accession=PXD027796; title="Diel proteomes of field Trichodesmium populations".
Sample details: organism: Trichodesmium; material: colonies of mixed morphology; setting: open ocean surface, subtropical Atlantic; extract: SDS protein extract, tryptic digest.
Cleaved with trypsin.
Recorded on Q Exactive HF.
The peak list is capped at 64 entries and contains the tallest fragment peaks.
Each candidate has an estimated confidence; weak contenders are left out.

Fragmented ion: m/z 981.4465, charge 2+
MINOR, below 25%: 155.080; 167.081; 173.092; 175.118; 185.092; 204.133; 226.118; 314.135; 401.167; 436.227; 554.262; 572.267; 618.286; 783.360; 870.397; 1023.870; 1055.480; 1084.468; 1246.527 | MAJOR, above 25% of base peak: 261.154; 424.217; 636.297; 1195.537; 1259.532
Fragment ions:
204.133,y2 +GK
261.154,y3 +G
424.217,y4 +Y
636.297,y6 +PD
783.360,y7 +F
870.397,y8 +S
1055.480,y10 +AN
1259.532,y12 +GM(+15.99)
173.092,b2 +AT
618.286,y6-H2O
1195.537,y12-CH4SO
155.080,b2-H2O
226.118,b3-H2O
572.267,b7-H2O
Candidate: ATAGSTTLGM(+15.99)ANSFPDYGGK (prob. 90%)
Modified residues: oxidation on M10 | Monoisotopic mass: 1960.8837 Da | Precursor mass error: -2.7 ppm | Matched intensity: 81% | Neutral mass: 1960.878 Da | Order taken from the database: A1-T2, A3-L8, G9-M10, A11-N12, P15-D16, G19-K20